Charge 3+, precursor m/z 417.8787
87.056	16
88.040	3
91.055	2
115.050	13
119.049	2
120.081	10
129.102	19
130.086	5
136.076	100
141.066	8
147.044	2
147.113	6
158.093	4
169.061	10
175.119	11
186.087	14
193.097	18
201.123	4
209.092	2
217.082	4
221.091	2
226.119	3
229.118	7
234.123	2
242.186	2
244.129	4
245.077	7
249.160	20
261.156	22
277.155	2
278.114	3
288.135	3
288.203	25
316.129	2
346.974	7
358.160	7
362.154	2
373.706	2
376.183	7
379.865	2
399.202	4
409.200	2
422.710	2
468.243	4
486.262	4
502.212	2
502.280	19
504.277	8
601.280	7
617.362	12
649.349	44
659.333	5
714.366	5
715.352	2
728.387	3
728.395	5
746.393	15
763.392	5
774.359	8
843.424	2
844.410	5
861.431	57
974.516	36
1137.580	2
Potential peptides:
* GGYIDELKDNK: 0.99
Modified residues: none | Formula: C54H86N14O20 | Calculated mass: 1250.6143 Da | Share of listed intensity explained: 63% | Neutral mass: 1250.614 Da
Explained peaks: {"imm. Y": 136.076, "y7": 861.431, "y8": 974.516, "y2": 261.156, "int YI-CO": 249.160, "y1-H2O": 129.102, "int GY-CO": 193.097, "a2": 87.056, "b2": 115.050, "y5": 617.362, "y4": 504.277, "y3": 376.183, "int IDE": 358.160, "int ID": 229.118, "int DE": 245.077, "y1": 147.113, "y6-H2O": 728.395, "y7-NH3": 844.410, "y1-NH3": 130.086, "int ID-CO": 201.123, "y2-NH3": 244.129, "int DE-CO": 217.082, "b3": 278.114, "imm. D": 88.040, "int YI": 277.155, "int GY": 221.091, "int LK": 242.186, "y7-H2O": 843.424, "y9³⁺": 379.865, "y6²⁺": 373.706, "y9": 1137.580, "y7-NH3²⁺": 422.710}

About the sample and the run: The specimen is from Flavobacterium johnsoniae. Conditions of this sample: strain: CJ1827 (streptomycin-resistant derivative of ATCC 17061); material: cell lysate; medium: Casitone Yeast Extract (CYE); extract: anti-GFP co-immunoprecipitation after DSSO cross-linking. The enzyme used for digestion was trypsin. MS used: Q Exactive Plus. These are deconvoluted peaks, so an ion of higher charge, the precursor included, can appear at its 1+ m/z.